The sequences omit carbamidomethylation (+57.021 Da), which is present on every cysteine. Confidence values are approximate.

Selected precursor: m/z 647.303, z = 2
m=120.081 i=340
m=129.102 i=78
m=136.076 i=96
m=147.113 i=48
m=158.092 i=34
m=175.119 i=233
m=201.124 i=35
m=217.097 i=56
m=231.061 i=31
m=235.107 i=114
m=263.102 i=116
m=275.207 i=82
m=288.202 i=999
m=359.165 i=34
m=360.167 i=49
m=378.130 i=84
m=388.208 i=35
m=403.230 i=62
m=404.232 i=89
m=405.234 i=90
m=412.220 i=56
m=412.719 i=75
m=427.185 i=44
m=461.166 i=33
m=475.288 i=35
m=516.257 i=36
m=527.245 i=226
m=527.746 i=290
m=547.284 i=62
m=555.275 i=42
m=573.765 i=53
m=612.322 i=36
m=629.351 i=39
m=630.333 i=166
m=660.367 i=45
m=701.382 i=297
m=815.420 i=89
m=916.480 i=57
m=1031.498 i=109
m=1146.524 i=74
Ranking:
1. FDDTNPEAEKK (confidence 99%)
Mods: none
Molecular formula: C55H84N14O22
Monoisotopic mass: 1292.5885 Da
Matched intensity: 38%
Backbone bonds with an ion: 8 of 10
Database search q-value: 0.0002
Precursor neutral mass: 1292.591 Da
Identified fragments: 120.081 (F immonium), 129.102 (y1-H2O+), 147.113 (y1+), 235.107 (a2+), 263.102 (b2+), 275.207 (y2+), 378.130 (b3+), 427.185 (internal PEAE), 461.166 (b4-H2O+), 475.288 (y4+), 516.257 (y9++), 555.275 (internal PEAEK), 573.765 (y10++), 701.382 (y6+), 815.420 (y7+), 916.480 (y8+), 1031.498 (y9+), 1146.524 (y10+)

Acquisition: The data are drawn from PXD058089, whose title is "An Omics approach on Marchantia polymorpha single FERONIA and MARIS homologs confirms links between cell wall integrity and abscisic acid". Source species: Marchantia polymorpha. The sample: run type: fraction series; material: thallus with rhizoids; pooled conditions: Tak-1, Tak-2, Mpfer-1, Mpmri-1; extract: strong cation exchange fractionation; fraction: SCX fraction 6. Proteins were subjected to digestion with trypsin. Mass spectrometer: Q Exactive Plus. Fragmentation method: HCD.